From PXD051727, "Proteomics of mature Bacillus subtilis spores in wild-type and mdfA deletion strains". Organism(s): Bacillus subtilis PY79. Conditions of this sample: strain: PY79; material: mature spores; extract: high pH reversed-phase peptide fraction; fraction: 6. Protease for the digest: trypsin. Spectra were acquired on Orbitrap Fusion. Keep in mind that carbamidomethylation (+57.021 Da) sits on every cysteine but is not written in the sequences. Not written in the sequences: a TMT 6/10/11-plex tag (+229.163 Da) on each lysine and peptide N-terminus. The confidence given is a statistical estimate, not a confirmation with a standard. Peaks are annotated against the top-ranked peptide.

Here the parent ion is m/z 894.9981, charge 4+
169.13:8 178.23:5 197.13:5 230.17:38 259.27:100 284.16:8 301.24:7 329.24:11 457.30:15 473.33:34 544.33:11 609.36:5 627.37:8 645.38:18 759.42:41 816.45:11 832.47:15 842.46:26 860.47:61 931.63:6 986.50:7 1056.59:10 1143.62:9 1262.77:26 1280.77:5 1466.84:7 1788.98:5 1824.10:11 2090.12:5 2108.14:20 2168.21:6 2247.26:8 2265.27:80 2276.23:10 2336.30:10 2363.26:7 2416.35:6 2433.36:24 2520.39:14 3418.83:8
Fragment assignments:
  473.33 y2 +PK
  931.63 y4 +TK
  1280.77 y6 +W(ox)F
  1466.84 y8 +GE
  1824.10 y9 +K
  329.24 b1 +V
  457.30 b2 +Q
  544.33 b3 +S
  645.38 b4 +T
  759.42 b5 +N
  860.47 b6 +T
  1056.59 b8 +PV
  1143.62 b9 +S
  1262.77 y6-H2O
  2416.35 y15-H2O
  627.37 b4-H2O
  842.46 b6-H2O
  301.24 a1
  832.47 a6
  169.13 int(PV-CO)
  197.13 int(PV)
  284.16 int(PVS)
  230.17 whole tag
First choice: VQSTNTPVSPAPSEEKGEW(ox)FTKPK (likely, 75%)
Neutral mass: 3575.963 Da